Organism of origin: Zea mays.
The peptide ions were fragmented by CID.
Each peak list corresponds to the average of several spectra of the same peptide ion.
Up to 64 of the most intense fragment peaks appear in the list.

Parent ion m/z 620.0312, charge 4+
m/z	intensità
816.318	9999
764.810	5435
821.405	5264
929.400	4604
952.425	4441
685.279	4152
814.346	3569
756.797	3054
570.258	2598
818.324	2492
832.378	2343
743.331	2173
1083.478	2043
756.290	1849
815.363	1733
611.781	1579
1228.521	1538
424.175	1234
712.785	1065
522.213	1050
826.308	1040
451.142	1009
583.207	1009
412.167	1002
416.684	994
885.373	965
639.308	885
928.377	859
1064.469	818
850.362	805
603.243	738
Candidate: SAIMTTSSAVDNAGNQIMDEEHR, probable
Formula: C98H161N31O40S2; Calculated mass: 2476.0959 Da; Cleavages seen: 8 of 22; Residues the ladder does not order: S1-A9, N12-A13, G14-Q16, E20-R23
Marked peaks: 570.258 is y4, 685.279 is y5, 764.810 is y13++, 814.346 is y14++, 816.318 is y6, 832.378 is b9-H2O, 928.377 is y17-NH3++, 929.400 is y7, 1064.469 is b11, 1228.521 is y10